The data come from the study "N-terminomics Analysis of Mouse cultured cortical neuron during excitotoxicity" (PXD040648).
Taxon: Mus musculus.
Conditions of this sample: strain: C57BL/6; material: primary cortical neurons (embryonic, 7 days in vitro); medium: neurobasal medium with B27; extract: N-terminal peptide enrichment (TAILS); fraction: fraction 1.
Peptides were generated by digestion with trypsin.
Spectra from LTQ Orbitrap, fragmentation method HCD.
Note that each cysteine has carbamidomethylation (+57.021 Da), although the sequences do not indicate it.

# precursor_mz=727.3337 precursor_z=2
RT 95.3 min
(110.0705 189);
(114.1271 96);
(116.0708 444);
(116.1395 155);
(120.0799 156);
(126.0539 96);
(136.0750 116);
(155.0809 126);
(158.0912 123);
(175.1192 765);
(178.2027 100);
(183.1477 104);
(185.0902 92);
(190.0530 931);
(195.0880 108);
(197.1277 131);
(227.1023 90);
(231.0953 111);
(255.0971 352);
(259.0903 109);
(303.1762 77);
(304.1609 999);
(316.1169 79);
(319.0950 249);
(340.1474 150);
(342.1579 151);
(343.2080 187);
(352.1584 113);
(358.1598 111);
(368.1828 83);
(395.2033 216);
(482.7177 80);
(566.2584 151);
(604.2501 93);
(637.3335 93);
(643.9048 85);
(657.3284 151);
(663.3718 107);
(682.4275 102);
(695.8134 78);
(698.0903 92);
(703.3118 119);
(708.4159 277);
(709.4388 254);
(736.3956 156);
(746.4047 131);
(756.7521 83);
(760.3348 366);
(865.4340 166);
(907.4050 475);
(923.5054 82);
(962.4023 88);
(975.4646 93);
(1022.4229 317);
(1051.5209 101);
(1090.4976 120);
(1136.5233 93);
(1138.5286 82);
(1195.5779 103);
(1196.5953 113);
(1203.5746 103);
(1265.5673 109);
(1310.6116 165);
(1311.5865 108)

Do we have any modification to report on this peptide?
Yes, this peptide carries dimethylation on the N-terminus.

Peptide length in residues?
Its length is 12 residues.

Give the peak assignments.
[(116.07, "a1+"), (136.08, "immonium Y"), (158.09, "y1-NH3+"), (175.12, "y1+"), (231.10, "a2+"), (259.09, "b2+"), (316.12, "b3+"), (395.20, "y3+"), (637.33, "y5+"), (736.40, "y6+"), (865.43, "y7+"), (1051.52, "y8+"), (1195.58, "y10+"), (1310.61, "y11+")]

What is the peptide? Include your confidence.
1. [Dimethyl]-DDGSWEVIEGYR (90%)

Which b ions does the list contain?
b2 and b3.